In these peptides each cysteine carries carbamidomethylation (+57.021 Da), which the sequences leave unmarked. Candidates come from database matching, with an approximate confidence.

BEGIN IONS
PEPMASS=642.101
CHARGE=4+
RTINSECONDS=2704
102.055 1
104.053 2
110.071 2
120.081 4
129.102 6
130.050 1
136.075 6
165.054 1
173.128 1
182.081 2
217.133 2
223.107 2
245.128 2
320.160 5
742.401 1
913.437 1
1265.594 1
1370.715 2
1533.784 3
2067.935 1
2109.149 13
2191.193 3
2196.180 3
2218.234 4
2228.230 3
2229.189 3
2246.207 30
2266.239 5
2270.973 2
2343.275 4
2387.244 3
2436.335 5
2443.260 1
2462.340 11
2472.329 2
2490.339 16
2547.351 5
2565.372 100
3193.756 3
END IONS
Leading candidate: [Acetyl]-SGIALSRLAQERKAWRKDHPFG
Chance of being right: 90%
Modified residues: acetylation on the N-terminus; Molecular formula: C114H181N37O31; Share of listed intensity explained: 80%; Bonds covered: 6 of 21; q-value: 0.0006; Protein's organism: Mus musculus; Neutral mass: 2564.375 Da
Identified fragments:
a(1) 102.055
immonium H 110.071
immonium F 120.081
b(1) 130.050
y(2) 223.107
y(3) 320.160
b(18) 2109.149
a(19) 2218.234
b(19)-H2O 2228.230
b(19)-NH3 2229.189
b(19) 2246.207
y(19) 2266.239
b(20) 2343.275
y(21) 2436.335
a(21) 2462.340
b(21)-H2O 2472.329
b(21) 2490.339
prec 2565.372

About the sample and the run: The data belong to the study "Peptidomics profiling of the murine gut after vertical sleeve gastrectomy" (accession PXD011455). Organism of origin: Mus musculus. A protease was not used on the sample before the peptides were measured. The instrument was Q Exactive.